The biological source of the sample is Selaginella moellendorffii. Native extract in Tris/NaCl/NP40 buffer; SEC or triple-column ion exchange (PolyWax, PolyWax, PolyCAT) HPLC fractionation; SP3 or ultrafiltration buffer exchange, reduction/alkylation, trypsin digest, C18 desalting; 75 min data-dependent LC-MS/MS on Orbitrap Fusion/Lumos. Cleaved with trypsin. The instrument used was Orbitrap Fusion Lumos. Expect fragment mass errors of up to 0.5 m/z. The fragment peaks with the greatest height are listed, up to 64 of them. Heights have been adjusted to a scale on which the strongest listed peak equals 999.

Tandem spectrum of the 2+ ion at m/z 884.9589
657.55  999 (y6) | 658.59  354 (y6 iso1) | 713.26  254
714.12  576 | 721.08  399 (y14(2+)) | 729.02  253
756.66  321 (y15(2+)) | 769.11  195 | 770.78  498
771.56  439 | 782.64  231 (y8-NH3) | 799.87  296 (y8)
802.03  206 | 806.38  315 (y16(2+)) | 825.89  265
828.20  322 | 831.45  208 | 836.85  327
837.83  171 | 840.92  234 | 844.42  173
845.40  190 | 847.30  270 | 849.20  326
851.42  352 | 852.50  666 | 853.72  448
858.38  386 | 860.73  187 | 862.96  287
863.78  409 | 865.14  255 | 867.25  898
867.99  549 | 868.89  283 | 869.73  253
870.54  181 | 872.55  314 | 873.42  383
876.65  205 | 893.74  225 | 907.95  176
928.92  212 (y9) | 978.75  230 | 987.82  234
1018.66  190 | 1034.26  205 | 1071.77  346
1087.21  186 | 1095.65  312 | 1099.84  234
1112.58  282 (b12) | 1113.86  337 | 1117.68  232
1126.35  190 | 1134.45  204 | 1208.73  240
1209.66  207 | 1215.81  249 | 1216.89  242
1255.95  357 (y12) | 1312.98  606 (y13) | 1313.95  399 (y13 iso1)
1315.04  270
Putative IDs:
- ASVAQGPETEAAPAQLTK - confident, 99%
Modified residues: none
Formula: C75H125N21O28
Theoretical neutral mass: 1767.9003 Da
Precursor mass error: +1.7 ppm
Intensity explained: 24%
Observed mass: 1767.903 Da